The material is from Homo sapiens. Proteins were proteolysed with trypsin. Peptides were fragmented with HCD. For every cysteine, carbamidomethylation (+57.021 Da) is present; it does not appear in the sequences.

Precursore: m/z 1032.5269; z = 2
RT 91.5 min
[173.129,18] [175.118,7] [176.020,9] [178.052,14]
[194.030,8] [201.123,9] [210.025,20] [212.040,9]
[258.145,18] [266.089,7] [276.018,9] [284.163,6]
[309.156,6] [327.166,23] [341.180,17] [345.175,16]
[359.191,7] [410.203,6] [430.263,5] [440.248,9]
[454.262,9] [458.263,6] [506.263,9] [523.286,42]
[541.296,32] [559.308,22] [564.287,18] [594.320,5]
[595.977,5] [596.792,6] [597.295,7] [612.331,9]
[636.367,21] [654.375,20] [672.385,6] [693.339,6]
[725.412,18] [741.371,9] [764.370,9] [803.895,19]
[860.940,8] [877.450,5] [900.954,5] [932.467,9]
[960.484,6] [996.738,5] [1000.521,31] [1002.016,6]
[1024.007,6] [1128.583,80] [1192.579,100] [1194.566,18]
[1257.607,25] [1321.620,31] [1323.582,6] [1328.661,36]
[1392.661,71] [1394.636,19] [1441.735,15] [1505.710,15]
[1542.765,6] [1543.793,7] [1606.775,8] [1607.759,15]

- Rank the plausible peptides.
  * SLGSLTIAEPAM[+15.9949]IAECKTR | 99%

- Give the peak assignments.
  y1 (175.118); y4 (564.287); y5 (693.339); y6 (764.370); y7 (877.450); y10 (1192.579); y10^2+ (596.792); y11 (1321.620); y12 (1392.661); y14 (1606.775); y14^2+ (803.895); y17^2+ (932.467); b2 (201.123); b3 (258.145); b4 (345.175); b5 (458.263); b6 (559.308); b7 (672.385); y8-CH4SO (960.484); y10-CH4SO (1128.583); y12-CH4SO (1328.661); y13-CH4SO (1441.735); b4-H2O (327.166); b5-H2O (440.248); b6-H2O (541.296); b7-H2O (654.375); b8-H2O (725.412); a2 (173.129); a5 (430.263); p-CH4SO^2+ (1000.521); p-NH3^2+ (1024.007); internal GSLT (359.191); y10^2+ iso1 (597.295)

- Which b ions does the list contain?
  b2, b3, b4, b5, b6 and b7.

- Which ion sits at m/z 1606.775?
  You are looking at y14 at m/z 1606.775, which corresponds to the last 14 residues (TIAEPAMIAECKTR), charge 1+.

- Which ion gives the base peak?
  m/z 1192.579 corresponds to y10, i.e. the last 10 residues (PAMIAECKTR), charge 1+.

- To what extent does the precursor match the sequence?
  Error in ppm: +0.1 (calculated m/z 1032.5268).